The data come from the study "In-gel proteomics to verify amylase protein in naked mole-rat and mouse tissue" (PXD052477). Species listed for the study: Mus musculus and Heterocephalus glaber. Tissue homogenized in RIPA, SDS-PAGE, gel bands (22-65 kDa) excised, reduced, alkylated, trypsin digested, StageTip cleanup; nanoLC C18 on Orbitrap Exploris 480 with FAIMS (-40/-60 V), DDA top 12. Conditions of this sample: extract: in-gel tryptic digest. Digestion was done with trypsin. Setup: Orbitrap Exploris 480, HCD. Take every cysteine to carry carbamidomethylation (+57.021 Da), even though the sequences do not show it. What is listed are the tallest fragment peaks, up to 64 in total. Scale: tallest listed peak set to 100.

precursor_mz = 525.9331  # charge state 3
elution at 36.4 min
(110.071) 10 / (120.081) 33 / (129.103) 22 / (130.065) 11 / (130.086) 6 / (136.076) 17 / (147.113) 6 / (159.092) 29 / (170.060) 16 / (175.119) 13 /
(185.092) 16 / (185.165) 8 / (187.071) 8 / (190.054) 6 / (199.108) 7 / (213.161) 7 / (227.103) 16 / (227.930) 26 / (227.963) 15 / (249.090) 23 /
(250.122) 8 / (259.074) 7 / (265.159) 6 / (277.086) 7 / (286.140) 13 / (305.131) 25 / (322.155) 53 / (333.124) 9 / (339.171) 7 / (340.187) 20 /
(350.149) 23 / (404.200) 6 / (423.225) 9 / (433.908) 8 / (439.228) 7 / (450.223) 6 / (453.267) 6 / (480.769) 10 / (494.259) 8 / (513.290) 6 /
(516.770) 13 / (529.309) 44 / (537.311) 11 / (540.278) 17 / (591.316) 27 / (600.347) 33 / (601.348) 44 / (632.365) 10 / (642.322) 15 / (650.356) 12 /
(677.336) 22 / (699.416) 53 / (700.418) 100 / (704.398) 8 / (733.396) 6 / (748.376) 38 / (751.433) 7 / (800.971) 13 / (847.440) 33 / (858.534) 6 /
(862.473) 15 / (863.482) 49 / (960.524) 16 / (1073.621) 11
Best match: M[Oxidation]EPELLVAHTYTR (99%)
Modified residues: oxidation on M1; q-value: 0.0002; Precursor neutral mass: 1574.777 Da; Order taken from the database: M1-E2, P3-E4, Y11-T12
Assignments:
110.071 → H immonium
136.076 → Y immonium
175.119 → y1
249.090 → a2
259.074 → b2-H2O
277.086 → b2
339.171 → y5^2
340.187 → int PEL
433.908 → y11^3
439.228 → y3
453.267 → int PELL
480.769 → y8^2
537.311 → y9^2
540.278 → y4
650.356 → y11^2
677.336 → y5
748.376 → y6
847.440 → y7
960.524 → y8
1073.621 → y9
Further peaks fit a co-eluting peptide: WYVAPGVTR [z=2] - b2 350.149, y5 529.309, y6 600.347, y7 699.416, y8 862.473